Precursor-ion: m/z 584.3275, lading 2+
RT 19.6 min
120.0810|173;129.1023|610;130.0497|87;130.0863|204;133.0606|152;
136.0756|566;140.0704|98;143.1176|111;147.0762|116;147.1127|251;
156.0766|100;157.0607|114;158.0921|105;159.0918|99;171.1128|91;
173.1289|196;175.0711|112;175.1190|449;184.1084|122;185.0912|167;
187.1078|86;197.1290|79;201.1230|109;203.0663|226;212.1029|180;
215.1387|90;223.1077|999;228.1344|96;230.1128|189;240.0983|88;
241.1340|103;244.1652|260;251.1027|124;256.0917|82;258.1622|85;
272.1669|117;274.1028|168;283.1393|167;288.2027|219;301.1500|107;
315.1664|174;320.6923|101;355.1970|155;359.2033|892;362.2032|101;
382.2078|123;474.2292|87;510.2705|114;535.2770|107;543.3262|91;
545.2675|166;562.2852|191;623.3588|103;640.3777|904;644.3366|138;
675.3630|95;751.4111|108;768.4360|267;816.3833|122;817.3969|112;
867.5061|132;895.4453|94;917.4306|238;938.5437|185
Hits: {"QTAVQPPATVR": "99%"}
Precursor mass error: -0.3 ppm; Matched intensity: 28%; Cleavages seen: 6 of 10; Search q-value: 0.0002; Precursor neutral mass: 1166.640 Da
Fragment matches: 158.0921 = y1-NH3 | 175.1190 = y1 | 212.1029 = b2-H2O | 230.1128 = b2 | 272.1669 = y5++ | 283.1393 = b3-H2O | 301.1500 = b3 | 320.6923 = y6++ | 382.2078 = b4-H2O | 510.2705 = b5-H2O | 543.3262 = y5 | 623.3588 = y6-NH3 | 640.3777 = y6 | 751.4111 = y7-NH3 | 768.4360 = y7 | 867.5061 = y8 | 938.5437 = y9

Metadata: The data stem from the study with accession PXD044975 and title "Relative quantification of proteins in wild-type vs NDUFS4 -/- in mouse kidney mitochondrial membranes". In terms of species, the sample is from Mus musculus. Recorded for this sample: material: kidney mitochondrial membranes; genotype: wild type; health: healthy; time: age 4-5 weeks. The sample was digested using trypsin. The instrument was Q Exactive HF, and the fragmentation method was HCD.